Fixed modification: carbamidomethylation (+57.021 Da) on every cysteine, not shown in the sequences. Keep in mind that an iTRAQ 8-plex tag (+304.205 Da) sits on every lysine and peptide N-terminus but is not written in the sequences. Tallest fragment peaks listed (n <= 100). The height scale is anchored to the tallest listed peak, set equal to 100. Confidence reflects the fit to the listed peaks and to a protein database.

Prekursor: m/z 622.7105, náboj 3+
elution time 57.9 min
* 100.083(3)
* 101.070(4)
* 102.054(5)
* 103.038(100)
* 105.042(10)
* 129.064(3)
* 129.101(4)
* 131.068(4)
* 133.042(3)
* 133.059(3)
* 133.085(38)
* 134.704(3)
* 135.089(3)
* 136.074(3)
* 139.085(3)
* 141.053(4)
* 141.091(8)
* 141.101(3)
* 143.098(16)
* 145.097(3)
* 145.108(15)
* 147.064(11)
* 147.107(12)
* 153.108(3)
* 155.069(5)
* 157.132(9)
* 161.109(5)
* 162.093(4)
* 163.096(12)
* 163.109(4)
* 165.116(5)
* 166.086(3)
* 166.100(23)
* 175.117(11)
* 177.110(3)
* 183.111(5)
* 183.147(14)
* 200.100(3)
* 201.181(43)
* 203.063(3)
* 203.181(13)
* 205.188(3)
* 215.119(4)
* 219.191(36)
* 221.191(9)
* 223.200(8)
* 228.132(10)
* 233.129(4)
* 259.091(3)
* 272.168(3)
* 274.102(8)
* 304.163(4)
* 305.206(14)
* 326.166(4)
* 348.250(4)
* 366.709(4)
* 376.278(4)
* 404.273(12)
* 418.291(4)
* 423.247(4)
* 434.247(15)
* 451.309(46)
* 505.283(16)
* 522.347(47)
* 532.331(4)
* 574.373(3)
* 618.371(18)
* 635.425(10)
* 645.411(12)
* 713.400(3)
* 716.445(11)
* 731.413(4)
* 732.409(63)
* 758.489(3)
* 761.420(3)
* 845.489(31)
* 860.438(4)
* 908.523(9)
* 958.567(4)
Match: EALNLISDAIAK
Confidence: high, 99%
Chemical formula: C69[13C]14H144N20[15N]2O25
Theoretical neutral mass: 1865.1083 Da
Share of listed intensity explained: 32%
Bond coverage: 9 of 11
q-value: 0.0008
Neutral mass: 1865.110 Da
Order taken from the database: S7-A9
Peak labels:
451.309,y1
522.347,y2
635.425,y3
908.523,y6
434.247,b1
505.283,b2
618.371,b3
732.409,b4
845.489,b5
958.567,b6
102.054,immonium E
305.206,tag ion

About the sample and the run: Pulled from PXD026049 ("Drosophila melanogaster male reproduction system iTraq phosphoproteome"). This sample is of Drosophila melanogaster origin. The study asks how Wolbachia (wMel) infection changes the phosphoproteome of the male reproductive system of Drosophila melanogaster, in relation to spermatogenesis. Male reproductive systems from Wolbachia-infected flies and uninfected (Wolbachia-free) flies were compared in three biological replicates each using iTRAQ labelling and phosphopeptide enrichment. The sample: material: male reproductive system (testis, accessory gland, ejaculatory duct, ejaculatory bulb); extract: TiO2 phosphopeptide enrichment; mixed conditions: Wolbachia wMel-infected and uninfected males, 3 replicates each. Digest: trypsin. Acquisition details: instrument Q Exactive HF, fragmentation HCD.